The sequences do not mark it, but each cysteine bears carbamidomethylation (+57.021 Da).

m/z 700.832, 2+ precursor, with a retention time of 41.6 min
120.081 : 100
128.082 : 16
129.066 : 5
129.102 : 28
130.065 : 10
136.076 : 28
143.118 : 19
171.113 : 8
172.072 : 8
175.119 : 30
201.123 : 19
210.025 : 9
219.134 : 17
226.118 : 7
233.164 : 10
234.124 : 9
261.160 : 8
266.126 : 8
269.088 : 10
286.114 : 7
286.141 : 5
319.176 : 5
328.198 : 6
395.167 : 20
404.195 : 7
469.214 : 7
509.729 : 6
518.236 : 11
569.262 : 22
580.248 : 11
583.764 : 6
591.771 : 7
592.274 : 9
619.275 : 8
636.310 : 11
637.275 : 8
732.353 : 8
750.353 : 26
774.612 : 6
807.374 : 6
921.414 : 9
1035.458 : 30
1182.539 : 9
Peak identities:
219.13  y2
129.07  b2
266.13  b3
395.17  b4
580.25  b6
637.28  b7
750.35  b8
807.37  b9
404.20  b9++
921.41  b10
1035.46  b11
518.24  b11++
1182.54  b12
591.77  b12++
201.12  y2-H2O
732.35  b8-H2O
509.73  b11-NH3++
143.12  internal GL-CO
171.11  internal GL
172.07  internal GN
233.16  internal FL-CO
261.16  internal FL
286.11  internal GNN
120.08  Imm-F
592.27  b12++ isotope
Best hit: GAHEGQGLGNNFLS
Est. probability: 99%
Next best: -
Formula: C59H89N19O21 | Intensity explained: 63% | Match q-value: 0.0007 | Species: Arabidopsis thaliana

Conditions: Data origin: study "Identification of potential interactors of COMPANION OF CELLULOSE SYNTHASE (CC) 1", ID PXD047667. Biological source: Arabidopsis thaliana. Experimental condition: material: seedlings; time: 10 days growth; medium: liquid half-strength Murashige and Skoog with 1% sucrose; extract: microsomal fraction, anti-GFP immunoprecipitation. Peptides were produced with trypsin as the protease. The spectra come from Q Exactive HF, and fragmentation was by HCD.